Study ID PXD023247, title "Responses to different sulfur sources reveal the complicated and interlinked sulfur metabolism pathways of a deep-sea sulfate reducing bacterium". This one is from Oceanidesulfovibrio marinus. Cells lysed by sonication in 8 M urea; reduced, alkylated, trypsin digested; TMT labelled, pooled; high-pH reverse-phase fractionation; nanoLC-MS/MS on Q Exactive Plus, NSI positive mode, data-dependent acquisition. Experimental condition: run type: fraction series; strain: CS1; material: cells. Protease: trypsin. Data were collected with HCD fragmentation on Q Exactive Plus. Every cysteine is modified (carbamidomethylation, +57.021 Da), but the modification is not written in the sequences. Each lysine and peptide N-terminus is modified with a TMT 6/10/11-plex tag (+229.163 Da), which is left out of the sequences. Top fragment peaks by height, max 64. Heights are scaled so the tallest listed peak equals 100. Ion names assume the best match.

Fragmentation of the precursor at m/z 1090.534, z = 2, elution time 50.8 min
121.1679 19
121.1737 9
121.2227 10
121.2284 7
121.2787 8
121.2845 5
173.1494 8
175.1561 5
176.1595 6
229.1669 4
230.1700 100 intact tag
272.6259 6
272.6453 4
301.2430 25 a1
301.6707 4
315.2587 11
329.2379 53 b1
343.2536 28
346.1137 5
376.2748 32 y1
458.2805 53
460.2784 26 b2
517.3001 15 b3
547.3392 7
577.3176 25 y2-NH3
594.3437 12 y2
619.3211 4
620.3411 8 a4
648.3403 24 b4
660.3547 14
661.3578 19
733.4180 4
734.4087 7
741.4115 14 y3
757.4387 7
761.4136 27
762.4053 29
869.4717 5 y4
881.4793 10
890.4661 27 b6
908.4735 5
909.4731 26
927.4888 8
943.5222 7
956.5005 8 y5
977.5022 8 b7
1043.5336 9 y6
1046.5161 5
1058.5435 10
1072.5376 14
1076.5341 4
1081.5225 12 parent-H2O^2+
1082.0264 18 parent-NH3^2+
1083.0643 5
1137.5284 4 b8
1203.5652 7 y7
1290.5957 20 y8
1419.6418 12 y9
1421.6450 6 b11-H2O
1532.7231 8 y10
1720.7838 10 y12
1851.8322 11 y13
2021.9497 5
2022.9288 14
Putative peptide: VMGMLESCSSQFW(diox)K 0.90
PTMs: dioxidation on W13; Measured neutral mass: 2179.053 Da